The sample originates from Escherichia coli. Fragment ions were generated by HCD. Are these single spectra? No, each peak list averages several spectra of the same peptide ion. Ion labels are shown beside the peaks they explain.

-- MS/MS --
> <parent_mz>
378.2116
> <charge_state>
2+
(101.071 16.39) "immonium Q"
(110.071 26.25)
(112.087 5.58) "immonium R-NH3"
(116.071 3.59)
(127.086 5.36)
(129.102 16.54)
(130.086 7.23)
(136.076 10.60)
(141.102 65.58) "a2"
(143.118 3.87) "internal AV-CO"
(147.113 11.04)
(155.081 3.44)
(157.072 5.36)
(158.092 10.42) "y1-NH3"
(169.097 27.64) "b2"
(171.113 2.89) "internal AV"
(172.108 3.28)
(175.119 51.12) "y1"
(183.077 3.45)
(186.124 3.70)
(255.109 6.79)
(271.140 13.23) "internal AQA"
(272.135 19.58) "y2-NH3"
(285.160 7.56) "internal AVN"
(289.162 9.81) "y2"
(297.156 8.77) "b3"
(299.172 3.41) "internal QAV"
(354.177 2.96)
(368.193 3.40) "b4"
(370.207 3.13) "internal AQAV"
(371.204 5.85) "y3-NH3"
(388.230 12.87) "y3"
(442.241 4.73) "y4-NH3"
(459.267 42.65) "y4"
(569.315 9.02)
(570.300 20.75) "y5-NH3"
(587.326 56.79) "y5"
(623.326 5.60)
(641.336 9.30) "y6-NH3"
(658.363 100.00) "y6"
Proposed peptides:
- PAQAVNR 99%
Modifications: none
Chemical formula: C31H54N12O10
Theoretical neutral mass: 754.4086 Da
Matched intensity: 80%
Bond coverage: 6 of 6
Protein: Translation initiation factor IF-2 (infB, P0A705)
Residues: 302-308
Protein's organism: Escherichia coli
Residues whose order the peaks leave open: none